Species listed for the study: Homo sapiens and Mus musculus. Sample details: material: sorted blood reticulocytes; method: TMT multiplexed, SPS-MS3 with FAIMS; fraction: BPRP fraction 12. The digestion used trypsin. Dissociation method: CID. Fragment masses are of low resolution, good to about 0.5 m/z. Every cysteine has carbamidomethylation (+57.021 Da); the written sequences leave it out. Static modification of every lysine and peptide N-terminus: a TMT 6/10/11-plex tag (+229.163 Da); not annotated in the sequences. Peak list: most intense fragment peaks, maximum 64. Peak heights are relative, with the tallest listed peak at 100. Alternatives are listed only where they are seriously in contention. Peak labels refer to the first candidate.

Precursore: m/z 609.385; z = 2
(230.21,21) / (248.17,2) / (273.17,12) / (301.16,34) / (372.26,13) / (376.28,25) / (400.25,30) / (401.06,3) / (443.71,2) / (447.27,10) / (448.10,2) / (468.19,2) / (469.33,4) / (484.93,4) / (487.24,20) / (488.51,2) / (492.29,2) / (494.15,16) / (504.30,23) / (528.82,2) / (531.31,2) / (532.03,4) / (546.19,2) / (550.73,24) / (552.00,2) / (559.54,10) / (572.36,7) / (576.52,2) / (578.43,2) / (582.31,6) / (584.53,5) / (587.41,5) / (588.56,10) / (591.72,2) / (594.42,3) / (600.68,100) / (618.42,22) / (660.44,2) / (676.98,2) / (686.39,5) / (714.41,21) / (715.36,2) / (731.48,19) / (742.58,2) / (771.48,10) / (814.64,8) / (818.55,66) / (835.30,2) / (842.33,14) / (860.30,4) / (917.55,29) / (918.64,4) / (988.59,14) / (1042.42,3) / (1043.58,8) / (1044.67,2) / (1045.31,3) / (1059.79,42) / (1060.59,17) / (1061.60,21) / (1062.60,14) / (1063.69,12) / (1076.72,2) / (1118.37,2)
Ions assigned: {"376.28": "y1", "447.27": "y2", "504.30": "y3", "618.42": "y4", "731.48": "y5", "818.55": "y6", "917.55": "y7", "301.16": "b1", "400.25": "b2", "487.24": "b3", "714.41": "b5", "771.48": "b6", "842.33": "b7", "469.33": "b3-H2O", "582.31": "b4-H2O", "273.17": "a1", "372.26": "a2", "572.36": "a4", "686.39": "a5", "600.68": "precursor-H2O 2+", "401.06": "b2 13C", "448.10": "y2 13C", "715.36": "b5 13C", "918.64": "y7 13C"}
Ranked matches:
#1 AVSLNGAK (prob. 99%)
Modifications: only the fixed ones; Monoisotopic mass: 1216.7545 Da; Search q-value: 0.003; Observed mass: 1216.755 Da; Stretches of unproven order: none